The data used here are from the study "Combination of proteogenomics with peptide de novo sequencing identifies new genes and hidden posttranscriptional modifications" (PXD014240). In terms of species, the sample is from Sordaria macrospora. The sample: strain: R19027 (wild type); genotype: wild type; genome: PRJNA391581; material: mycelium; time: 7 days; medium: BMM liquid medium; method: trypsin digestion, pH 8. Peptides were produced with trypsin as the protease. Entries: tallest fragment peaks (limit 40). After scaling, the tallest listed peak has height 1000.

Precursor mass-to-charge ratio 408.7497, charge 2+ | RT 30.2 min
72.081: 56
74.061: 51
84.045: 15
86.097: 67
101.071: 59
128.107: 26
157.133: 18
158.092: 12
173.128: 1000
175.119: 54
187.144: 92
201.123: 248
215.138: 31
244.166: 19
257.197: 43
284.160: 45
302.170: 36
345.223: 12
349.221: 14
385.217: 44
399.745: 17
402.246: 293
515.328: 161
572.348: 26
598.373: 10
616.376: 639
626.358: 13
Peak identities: immonium V at 72.081; a1 at 74.061; immonium L/I at 86.097; y1-NH3 at 158.092; a2 at 173.128; y1 at 175.119; int TL-CO at 187.144; b2 at 201.123; int TL at 215.138; b3-H2O at 284.160; b3 at 302.170; y3 at 345.223; y7-H2O^2 at 349.221; y4-NH3 at 385.217; precursor-H2O^2 at 399.745; y4 at 402.246; y5 at 515.328; y6 at 616.376
Call: TVTLGGLR
Reliability: confident, 99%
Alternative assignments: none
Elemental formula: C35H65N11O11
Mass error: -2.0 ppm
Explained intensity: 93%
Cleavages seen: 5 of 7
Precursor neutral mass: 815.485 Da
Order taken from the database: T1-V2, G6-L7